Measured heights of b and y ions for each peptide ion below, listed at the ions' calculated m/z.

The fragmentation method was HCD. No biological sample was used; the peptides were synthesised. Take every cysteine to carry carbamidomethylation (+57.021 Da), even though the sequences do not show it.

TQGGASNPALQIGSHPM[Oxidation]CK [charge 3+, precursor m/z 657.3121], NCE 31
(230.114,100.0) "b2",(677.834,85.0) "y12^2",(551.232,78.0) "y4",(832.344,64.0) "y7",(870.911,53.0) "y17^2",(945.428,40.0) "y8",(1073.487,26.0) "y9",(1354.661,25.0) "y12"
(616.269,22.0) "b7",(1186.571,20.0) "y10",(287.135,16.0) "b3",(778.371,15.0) "y14^2",(307.143,14.0) "y2",(734.855,13.0) "y13^2",(593.789,12.0) "y10^2",(688.291,11.0) "y5"
(842.401,11.0) "y16^2",(775.323,10.0) "y6",(473.218,8.0) "y8^2",(784.358,8.0) "b9",(147.113,6.0) "y1",(537.247,6.0) "y9^2",(629.308,6.0) "y11^2",(1257.608,6.0) "y11"
(416.676,5.0) "y7^2",(454.179,5.0) "y3",(415.194,4.0) "b5",(813.890,4.0) "y15^2",(344.156,3.0) "b4",(388.165,3.0) "y6^2",(344.649,2.0) "y5^2",(897.442,2.0) "b10"

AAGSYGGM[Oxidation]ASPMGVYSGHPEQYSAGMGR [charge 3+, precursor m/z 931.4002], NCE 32
(1095.489,100.0) "y10",(962.427,78.0) "y18^2",(1376.601,24.0) "y13",(1005.943,23.0) "y19^2",(1041.462,21.0) "y20^2",(770.336,19.0) "y14^2",(1289.569,17.0) "y12",(848.381,16.0) "y16^2"
(1172.001,15.0) "y23^2",(1539.665,15.0) "y14",(143.081,14.0) "b2",(869.393,14.0) "y8",(1232.548,14.0) "y11",(287.135,13.0) "b4",(578.271,13.0) "y6",(741.335,13.0) "y7"
(175.119,12.0) "y1",(491.239,11.0) "y5",(548.248,10.0) "y10^2",(913.901,10.0) "y17^2",(200.103,9.0) "b3",(420.202,7.0) "y4",(688.804,7.0) "y13^2",(1143.490,7.0) "y22^2"
(232.140,6.0) "y2",(998.436,6.0) "y9",(1695.754,6.0) "y16",(616.777,5.0) "y11^2",(1253.529,5.0) "b14",(819.870,4.0) "y15^2"

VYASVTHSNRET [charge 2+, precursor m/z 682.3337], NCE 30
(844.391,100.0) "y7",(551.268,86.7) "y10^2",(263.139,80.0) "b2",(1101.528,73.3) "y10",(632.799,66.7) "y11^2",(743.343,66.7) "y6",(1030.491,50.0) "y9",(334.176,36.7) "b3"
(606.284,36.7) "y5",(515.749,30.0) "y9^2",(943.459,30.0) "y8",(421.208,26.7) "b4",(372.175,16.7) "y6^2",(558.283,16.7) "b10^2",(422.699,13.3) "y7^2"

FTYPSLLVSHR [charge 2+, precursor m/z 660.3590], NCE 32
(908.531,100.0) "y8",(454.769,41.0) "y8^2",(811.478,23.0) "y7",(536.301,20.0) "y9^2",(611.362,18.0) "y5",(498.278,17.0) "y4",(1071.595,17.0) "y9",(249.123,14.0) "b2"
(399.210,13.0) "y3",(724.446,12.0) "y6",(175.119,10.0) "y1",(1172.642,3.0) "y10",(312.178,2.0) "y2",(362.727,2.0) "y6^2",(406.243,2.0) "y7^2"

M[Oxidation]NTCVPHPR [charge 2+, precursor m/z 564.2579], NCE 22
(506.283,100.0) "y4",(272.172,49.0) "y2",(622.232,34.0) "b5",(856.344,33.0) "b7",(262.086,28.0) "b2",(765.382,26.0) "y6",(866.430,23.0) "y7",(363.133,16.0) "b3"
(605.352,14.0) "y5",(409.231,7.0) "y3",(523.164,7.0) "b4",(175.119,3.0) "y1"